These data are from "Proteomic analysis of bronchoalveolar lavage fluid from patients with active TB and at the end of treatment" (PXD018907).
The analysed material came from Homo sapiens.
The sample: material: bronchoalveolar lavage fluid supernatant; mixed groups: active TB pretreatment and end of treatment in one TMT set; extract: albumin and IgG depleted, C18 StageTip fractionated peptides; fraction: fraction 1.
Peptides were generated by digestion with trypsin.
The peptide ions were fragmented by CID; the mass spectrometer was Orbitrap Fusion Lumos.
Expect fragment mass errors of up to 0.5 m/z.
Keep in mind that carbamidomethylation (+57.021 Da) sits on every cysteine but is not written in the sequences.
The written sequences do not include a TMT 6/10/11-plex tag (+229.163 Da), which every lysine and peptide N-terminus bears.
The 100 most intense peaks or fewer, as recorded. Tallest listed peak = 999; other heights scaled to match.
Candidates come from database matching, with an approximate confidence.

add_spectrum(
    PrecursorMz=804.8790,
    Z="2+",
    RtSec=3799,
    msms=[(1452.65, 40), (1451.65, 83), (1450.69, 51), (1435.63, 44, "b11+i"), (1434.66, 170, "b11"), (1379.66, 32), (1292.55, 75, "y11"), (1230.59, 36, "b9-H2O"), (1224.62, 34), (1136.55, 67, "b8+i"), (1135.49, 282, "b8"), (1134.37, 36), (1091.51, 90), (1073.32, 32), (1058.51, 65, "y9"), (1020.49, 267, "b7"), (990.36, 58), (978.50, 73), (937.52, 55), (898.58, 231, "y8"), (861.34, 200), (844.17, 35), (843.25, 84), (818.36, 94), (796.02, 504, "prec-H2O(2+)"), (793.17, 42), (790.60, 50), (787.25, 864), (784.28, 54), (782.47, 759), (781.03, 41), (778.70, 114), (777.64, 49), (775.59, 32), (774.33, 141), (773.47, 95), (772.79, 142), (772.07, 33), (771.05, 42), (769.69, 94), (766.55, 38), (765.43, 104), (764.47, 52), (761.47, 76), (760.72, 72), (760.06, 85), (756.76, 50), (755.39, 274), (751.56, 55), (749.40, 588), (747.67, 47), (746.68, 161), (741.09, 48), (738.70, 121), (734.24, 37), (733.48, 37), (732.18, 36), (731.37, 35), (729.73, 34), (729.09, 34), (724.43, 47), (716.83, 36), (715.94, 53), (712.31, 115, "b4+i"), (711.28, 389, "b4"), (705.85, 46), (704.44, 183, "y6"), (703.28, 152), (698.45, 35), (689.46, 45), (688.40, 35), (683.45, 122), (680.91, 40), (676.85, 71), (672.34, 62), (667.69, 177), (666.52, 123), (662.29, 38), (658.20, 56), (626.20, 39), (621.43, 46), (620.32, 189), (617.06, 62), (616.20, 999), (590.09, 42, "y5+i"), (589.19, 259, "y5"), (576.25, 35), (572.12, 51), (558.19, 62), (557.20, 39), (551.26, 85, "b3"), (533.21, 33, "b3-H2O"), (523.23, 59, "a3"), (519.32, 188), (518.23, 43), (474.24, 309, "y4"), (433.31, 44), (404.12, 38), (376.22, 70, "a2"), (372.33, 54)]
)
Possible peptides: {"SSFCPPDDLADR": 0.99}
Mods: only the fixed ones
Elemental formula: C65[13C]4H106N17[15N]O24S
Calculated mass: 1607.7453 Da
Precursor mass error: -1.1 ppm
Bond coverage: 7 of 11
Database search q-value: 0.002
From protein: Polyunsaturated fatty acid lipoxygenase ALOX15 (ALOX15, P16050)
Protein positions: 439-450
Neutral mass: 1607.743 Da
Peptide ends: one end was not made by the enzyme
Stretches of unproven order: S2-F3, L9-D11